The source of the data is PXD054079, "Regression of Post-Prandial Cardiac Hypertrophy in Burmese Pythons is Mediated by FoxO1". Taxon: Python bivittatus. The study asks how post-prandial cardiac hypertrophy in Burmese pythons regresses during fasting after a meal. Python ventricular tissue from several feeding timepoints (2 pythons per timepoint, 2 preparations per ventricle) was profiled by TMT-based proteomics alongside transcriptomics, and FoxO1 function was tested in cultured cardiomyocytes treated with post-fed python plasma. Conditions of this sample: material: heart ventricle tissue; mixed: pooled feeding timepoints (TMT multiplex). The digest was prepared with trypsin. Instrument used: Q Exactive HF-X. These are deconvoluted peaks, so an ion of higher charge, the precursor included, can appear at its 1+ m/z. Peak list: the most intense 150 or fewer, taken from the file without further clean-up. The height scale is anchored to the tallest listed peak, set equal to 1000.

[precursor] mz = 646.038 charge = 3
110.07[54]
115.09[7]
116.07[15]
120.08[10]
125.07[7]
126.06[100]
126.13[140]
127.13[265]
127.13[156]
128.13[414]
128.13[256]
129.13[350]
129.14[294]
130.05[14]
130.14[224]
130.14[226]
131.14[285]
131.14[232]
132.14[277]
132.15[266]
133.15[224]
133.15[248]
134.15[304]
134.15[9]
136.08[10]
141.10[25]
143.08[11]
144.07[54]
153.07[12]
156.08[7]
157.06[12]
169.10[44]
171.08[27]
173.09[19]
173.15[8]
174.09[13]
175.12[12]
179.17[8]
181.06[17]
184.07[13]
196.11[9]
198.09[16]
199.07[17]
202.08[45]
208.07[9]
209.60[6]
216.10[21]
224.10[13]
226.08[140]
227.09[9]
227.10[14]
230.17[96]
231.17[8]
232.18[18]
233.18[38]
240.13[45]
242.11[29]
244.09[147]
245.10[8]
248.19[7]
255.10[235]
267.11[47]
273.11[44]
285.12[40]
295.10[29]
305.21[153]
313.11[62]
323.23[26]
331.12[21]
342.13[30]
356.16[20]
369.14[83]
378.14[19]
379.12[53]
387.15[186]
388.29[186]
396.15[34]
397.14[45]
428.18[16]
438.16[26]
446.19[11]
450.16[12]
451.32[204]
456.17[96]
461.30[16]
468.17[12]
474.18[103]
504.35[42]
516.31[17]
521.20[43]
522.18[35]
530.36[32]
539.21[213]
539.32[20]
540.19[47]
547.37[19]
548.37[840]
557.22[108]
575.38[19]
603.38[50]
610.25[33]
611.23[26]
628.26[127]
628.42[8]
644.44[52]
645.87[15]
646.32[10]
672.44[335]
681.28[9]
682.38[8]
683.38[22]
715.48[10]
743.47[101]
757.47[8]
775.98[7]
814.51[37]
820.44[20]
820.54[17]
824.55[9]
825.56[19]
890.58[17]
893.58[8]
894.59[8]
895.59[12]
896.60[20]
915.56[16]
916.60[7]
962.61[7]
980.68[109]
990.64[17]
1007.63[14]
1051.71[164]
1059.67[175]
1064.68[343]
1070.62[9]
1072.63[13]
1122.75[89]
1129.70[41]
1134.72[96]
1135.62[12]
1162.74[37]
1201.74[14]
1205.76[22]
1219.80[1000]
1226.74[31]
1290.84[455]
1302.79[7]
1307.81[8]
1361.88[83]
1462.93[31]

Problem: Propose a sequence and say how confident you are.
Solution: [+42.0106]-TENSTAAPAAK[+304.2071]PK[+304.2071] [99%]

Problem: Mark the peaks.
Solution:
- y(1), 451.32
- y(2), 548.37
- y(3), 980.68
- y(4), 1051.71
- y(5), 1122.75
- y(6), 1219.80
- y(7), 1290.84
- y(8), 1361.88
- y(9), 1462.93
- b(1), 144.07
- b(2), 273.11
- b(3), 387.15
- b(4), 474.18
- y(2)-H2O, 530.36
- b(2)-H2O, 255.10
- b(3)-H2O, 369.14
- b(4)-H2O, 456.17
- b(5)-H2O, 557.22
- b(6)-H2O, 628.26
- a(1), 116.07
- a(4), 446.19
- internal AA-CO, 115.09
- internal AP-CO, 141.10
- internal AA, 143.08
- internal AP, 169.10
- internal TA, 173.09
- internal NS-CO, 174.09
- internal NS-H2O, 184.07
- internal NS, 202.08
- internal EN-CO, 216.10
- internal EN-H2O, 226.08
- internal AAP, 240.13
- internal EN, 244.09
- internal ENS-H2O, 313.11
- internal ENS, 331.12
- internal AK[+304.2071], 504.35
- internal AAK[+304.2071], 575.38
- internal PAAK[+304.2071], 672.44
- cleaved tag, 305.21
- tag reporter, 126.13
- tag reporter, 127.13
- tag reporter, 127.13
- tag reporter, 128.13
- tag reporter, 128.13
- tag reporter, 129.13
- tag reporter, 129.14
- tag reporter, 130.14
- tag reporter, 130.14
- tag reporter, 131.14
- tag reporter, 131.14
- tag reporter, 132.14
- tag reporter, 132.15
- tag reporter, 133.15
- tag reporter, 133.15
- tag reporter, 134.15
- tag reporter, 134.15
- internal EN-H2O isotope, 227.09
- internal EN isotope, 245.10

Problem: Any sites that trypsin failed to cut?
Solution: No missed sites.

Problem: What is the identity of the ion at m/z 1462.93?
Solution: The identity of the m/z 1462.93 peak is y(9): the last 9 residues (TAAPAAKPK), charge 1+.

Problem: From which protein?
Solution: Histone H1.0 (LOC103050961, A0A9F2WJ94), residues 2 to 14.

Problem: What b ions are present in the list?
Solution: b1, b2, b3 and b4.